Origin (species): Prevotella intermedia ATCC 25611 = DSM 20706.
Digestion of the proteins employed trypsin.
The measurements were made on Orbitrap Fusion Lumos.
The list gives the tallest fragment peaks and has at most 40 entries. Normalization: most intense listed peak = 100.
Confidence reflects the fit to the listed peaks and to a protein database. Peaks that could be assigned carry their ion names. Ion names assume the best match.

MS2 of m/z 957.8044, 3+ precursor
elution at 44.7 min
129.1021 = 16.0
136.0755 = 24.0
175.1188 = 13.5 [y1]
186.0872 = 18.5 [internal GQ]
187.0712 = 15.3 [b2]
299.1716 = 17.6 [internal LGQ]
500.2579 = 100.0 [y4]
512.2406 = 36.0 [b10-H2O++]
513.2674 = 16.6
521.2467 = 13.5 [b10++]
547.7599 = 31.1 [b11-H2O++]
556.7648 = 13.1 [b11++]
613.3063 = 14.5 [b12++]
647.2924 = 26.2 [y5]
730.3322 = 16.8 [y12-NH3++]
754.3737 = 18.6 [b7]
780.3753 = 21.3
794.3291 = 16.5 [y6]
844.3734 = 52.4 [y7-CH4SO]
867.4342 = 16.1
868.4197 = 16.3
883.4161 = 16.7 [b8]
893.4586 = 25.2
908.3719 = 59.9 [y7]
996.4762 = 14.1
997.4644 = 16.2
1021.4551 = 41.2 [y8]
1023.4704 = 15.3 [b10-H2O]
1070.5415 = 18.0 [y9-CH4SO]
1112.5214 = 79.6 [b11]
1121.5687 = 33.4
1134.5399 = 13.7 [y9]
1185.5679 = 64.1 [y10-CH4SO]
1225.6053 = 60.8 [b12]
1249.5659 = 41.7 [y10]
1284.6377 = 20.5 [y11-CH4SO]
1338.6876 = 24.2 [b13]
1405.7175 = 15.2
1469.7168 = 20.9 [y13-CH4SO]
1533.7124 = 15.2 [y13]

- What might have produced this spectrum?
  DAENKPVEGTAILGQVDILNM(ox)M(ox)PNNR (99%)

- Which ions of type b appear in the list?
  b2, b7, b8, b10, b11, b12 and b13.

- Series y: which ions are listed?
  y1, y4, y5, y6, y7, y8, y9, y10 and y13.

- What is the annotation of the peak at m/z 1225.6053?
  The peak at m/z 1225.6053 is the ion b12, which here means the first 12 residues (DAENKPVEGTAI), charge 1+.

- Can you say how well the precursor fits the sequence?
  Theory gives m/z 957.8040; the error is then +0.4 ppm.